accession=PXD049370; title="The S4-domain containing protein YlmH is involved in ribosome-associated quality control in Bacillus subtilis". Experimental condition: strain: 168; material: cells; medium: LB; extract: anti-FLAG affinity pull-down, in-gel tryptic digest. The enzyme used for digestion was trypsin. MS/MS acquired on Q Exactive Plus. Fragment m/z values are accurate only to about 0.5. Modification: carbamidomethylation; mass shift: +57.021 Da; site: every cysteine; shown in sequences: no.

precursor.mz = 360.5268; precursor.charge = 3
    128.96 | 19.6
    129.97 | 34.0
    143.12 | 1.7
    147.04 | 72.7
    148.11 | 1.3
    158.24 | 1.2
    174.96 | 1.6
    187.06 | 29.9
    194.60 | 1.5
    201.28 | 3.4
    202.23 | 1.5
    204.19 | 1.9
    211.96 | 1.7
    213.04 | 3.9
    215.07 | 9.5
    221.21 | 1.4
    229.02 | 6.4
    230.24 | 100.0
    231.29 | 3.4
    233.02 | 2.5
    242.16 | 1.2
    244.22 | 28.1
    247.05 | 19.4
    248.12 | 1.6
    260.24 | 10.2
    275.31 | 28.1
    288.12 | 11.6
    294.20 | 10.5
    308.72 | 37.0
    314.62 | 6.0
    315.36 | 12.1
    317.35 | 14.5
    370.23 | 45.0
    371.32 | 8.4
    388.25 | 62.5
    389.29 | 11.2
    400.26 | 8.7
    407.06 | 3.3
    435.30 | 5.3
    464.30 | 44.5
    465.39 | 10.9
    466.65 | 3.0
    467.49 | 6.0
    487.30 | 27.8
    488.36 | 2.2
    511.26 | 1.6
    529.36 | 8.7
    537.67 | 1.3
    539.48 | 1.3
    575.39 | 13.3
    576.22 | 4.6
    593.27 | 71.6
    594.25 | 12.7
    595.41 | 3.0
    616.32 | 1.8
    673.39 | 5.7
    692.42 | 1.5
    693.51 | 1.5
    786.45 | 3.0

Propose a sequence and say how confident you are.
HHIVEGLM[Oxidation]K
Est. probability: 0.99

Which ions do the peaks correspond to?
ion	m/z
y(1)	147.04
y(5)	593.27
b(3)	388.25
b(3)-H2O	370.23
y(4)	464.30
b(5) 2+	308.72
b(4) 2+	244.22
b(4)	487.30
y(5) iso1	594.25
y(4) iso1	465.39
y(2)	294.20
b(3)-H2O iso1	371.32
b(8) 2+	467.49
b(6)	673.39
b(7)	786.45
b(4) iso1	488.36
b(5)	616.32
y(6)	692.42

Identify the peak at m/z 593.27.
The annotation at m/z 593.27 is y(5), which stands for the last 5 residues (EGLMK), charge 1+.

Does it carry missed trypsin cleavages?
No.

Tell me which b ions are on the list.
b3, b4, b5, b6, b7 and b8.